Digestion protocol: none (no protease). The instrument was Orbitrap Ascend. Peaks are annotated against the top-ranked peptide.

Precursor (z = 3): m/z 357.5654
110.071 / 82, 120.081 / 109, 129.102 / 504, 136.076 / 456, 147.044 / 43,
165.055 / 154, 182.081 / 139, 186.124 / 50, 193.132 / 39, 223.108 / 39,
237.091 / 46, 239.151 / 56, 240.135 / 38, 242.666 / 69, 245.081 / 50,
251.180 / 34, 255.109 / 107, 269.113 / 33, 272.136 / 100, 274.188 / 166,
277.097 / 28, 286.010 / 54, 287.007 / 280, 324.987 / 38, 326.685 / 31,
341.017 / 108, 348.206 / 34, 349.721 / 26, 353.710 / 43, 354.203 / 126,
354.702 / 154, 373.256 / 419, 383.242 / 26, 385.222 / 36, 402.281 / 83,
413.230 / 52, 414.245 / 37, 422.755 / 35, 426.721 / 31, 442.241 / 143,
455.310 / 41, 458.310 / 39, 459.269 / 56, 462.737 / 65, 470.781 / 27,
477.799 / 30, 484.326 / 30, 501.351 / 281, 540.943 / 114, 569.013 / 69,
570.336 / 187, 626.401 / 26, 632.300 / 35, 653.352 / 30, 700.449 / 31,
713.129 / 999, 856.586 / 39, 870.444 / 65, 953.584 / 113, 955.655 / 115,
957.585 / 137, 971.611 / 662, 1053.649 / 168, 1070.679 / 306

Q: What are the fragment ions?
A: [(242.666, "y_4-NH3^2+"), (251.180, "y_4^2+"), (255.109, "b_2-NH3"), (272.136, "b_2"), (274.188, "y_2"), (349.721, "b_6^2+"), (373.256, "y_3"), (385.222, "b_3"), (414.245, "a_4"), (442.241, "b_4"), (455.310, "int. RLGK"), (484.326, "y_4-NH3"), (501.351, "y_4"), (570.336, "b_5"), (955.655, "y_8"), (1070.679, "precursor")]

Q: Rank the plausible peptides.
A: DRLGKKVRV
P(correct): 99%
Runners-up: none

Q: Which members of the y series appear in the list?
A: y2, y3, y4 and y8.

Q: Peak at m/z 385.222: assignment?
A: Peak at m/z 385.222, assigned b_3: the first 3 residues (DRL), charge 1+.

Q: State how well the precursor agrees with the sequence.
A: A theoretical m/z of 357.5646 puts the error at +2.2 ppm.